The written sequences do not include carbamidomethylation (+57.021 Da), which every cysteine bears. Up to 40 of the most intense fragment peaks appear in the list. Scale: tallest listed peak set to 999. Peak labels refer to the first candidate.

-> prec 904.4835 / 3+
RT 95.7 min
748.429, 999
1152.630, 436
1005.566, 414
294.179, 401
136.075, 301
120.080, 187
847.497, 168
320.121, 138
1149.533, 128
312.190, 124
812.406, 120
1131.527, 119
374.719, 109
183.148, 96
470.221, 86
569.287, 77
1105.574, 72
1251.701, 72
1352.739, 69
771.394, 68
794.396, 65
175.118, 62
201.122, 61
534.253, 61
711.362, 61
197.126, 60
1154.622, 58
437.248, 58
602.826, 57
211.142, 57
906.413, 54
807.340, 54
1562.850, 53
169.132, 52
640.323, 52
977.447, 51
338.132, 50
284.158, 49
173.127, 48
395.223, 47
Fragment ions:
120.080,Imm-F
136.075,Imm-Y
169.132,internal-PV-CO
173.127,internal-TV-CO
175.118,y1
183.148,internal-PI-CO
197.126,internal-PV
201.122,internal-TV
211.142,internal-PI
284.158,internal-PVS
294.179,internal-TPI-H2O
312.190,internal-TPI
320.121,b3-H2O
338.132,b3
374.719,y6++
437.248,y3
470.221,internal-PVSGE
534.253,b5
569.287,internal-PVSGEV
748.429,y6
807.340,b8
847.497,y7
906.413,b9
977.447,b10
1005.566,y9
1131.527,b12-H2O
1149.533,b12
1152.630,y10
1251.701,y11
1352.739,y12
Matches: {"SSYPVSGEVAATPITVFTGVPTIYVR": "very high, 99%"}
PTMs: none; Calculated mass: 2710.4218 Da; Precursor error: +2.5 ppm; Share of listed intensity explained: 88%; Bond coverage: 14 of 25; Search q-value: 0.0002; Residues whose order the peaks leave open: S1-Y3, P4-V5, S6-E8, A11-T12, P13-I14, T18-G19, P21-I23, Y24-V25

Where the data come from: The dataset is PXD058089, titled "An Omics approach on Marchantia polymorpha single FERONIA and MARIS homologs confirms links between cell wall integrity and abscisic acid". The biological source of the sample is Marchantia polymorpha. Recorded for this sample: run type: fraction series; material: thallus with rhizoids; pooled conditions: Tak-1, Tak-2, Mpfer-1, Mpmri-1; extract: strong cation exchange fractionation; fraction: SCX fraction 6. The peptides result from digestion with trypsin. Measured on Q Exactive Plus (HCD).